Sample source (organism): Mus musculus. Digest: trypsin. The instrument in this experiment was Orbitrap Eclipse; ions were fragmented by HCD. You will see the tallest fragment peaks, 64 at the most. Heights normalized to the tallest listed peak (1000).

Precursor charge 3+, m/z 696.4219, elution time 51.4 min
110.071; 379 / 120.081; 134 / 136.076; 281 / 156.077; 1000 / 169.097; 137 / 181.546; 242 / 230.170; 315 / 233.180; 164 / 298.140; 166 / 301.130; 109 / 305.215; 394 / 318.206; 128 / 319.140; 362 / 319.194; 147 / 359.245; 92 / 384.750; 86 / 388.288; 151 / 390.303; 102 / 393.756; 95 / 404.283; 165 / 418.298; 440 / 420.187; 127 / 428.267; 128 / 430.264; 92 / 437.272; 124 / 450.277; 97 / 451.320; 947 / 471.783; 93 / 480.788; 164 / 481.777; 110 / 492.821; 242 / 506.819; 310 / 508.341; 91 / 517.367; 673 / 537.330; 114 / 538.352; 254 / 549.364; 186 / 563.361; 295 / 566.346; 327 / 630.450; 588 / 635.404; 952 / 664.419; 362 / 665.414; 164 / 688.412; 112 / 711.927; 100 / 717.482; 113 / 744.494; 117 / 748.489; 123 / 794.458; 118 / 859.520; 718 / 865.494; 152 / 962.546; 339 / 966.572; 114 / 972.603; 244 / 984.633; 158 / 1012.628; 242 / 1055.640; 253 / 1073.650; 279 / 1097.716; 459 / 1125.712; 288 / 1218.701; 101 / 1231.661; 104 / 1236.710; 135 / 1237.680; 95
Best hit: (+304.21)-LRMPPLIPAEVDK(+304.21)
Posterior probability: 0.99
Modifications: a TMTpro tag on the N-terminus and a TMTpro tag on K13
Formula: C83[13C]14H165N19[15N]4O24S
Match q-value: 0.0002
Species: Mus musculus
Order taken from the database: R2-P5
Fragment ions: 451.320 -> y1 | 566.346 -> y2 | 665.414 -> y3 | 794.458 -> y4 | 865.494 -> y5 | 962.546 -> y6 | 481.777 -> y6^2 | 418.298 -> b1 | 450.277 -> b5^2 | 1012.628 -> b6 | 506.819 -> b6^2 | 1125.712 -> b7 | 563.361 -> b7^2 | 711.927 -> b10^2 | 688.412 -> b3-NH3 | 390.303 -> a1 | 984.633 -> a6 | 1097.716 -> a7 | 298.140 -> internal PAE | 305.215 -> cleaved tag